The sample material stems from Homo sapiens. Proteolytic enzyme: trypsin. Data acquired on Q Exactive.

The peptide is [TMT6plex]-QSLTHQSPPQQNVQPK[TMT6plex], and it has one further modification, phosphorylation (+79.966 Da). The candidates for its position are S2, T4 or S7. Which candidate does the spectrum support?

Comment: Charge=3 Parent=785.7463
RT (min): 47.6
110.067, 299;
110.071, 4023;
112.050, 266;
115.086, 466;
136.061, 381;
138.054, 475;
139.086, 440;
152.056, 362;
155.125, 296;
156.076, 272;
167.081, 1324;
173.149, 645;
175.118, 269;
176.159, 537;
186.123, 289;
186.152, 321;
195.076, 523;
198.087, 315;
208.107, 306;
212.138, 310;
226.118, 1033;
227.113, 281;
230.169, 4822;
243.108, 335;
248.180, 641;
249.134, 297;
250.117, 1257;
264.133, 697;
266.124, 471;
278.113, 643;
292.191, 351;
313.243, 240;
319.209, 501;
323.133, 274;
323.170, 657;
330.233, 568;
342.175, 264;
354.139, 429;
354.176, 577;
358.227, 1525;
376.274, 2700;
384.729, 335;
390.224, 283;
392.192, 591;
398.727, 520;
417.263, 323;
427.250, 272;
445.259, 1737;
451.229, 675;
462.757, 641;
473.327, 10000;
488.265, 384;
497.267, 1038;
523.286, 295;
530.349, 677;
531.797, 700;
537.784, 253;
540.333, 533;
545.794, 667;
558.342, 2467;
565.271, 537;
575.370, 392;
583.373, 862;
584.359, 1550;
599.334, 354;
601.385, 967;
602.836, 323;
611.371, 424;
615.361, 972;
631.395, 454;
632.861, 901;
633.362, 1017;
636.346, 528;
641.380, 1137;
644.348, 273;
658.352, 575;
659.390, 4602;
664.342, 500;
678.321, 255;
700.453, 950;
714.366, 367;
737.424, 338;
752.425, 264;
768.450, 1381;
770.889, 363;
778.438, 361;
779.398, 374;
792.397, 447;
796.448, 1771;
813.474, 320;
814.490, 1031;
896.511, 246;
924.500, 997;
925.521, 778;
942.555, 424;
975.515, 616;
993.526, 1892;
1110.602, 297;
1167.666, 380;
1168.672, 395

Answer: S7 ([TMT6plex]-QSLTHQS[Phospho]PPQQNVQPK[TMT6plex]). Modification at S7 explains b4 at 659.390, b5 at 796.448 and b6 at 924.500; modification at T4 does not. The modification must be on S7, not on S2, to fit b3 at 558.342, b4 at 659.390 and b5 at 796.448.

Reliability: 99%
Interpreted peaks: {"y1": 376.274, "y2": 473.327, "y3": 601.385, "y4": 700.453, "y5": 814.490, "y6": 942.555, "y8": 1167.666, "y9(2+)": 632.861, "b1": 358.227, "b2": 445.259, "b3": 558.342, "b4": 659.390, "b5": 796.448, "b5(2+)": 398.727, "b6": 924.500, "b6(2+)": 462.757, "y3-H2O": 583.373, "y3-NH3": 584.359, "y6-NH3": 925.521, "b2-H2O": 427.250, "b3-H2O": 540.333, "b4-H2O": 641.380, "b5-H2O": 778.438, "b7-H3PO4": 993.526, "b7-H3PO4(2+)": 497.267, "b8-H3PO4(2+)": 545.794, "b10-H3PO4(2+)": 658.352, "b12-H3PO4(2+)": 779.398, "a1": 330.233, "a2": 417.263, "a3": 530.349, "a4": 631.395, "a5": 768.450, "a6": 896.511, "internal PQ": 226.118, "internal QN": 243.108, "internal HQ": 266.124, "internal PPQ": 323.170, "internal QNV": 342.175, "internal PQQ": 354.176, "internal PPQQ": 451.229, "internal PPQQN": 565.271, "internal PPQQNV": 664.342, "imm. H": 110.071, "tag ion": 230.169, "y9(2+) M+1": 633.362, "y8 M+1": 1168.672}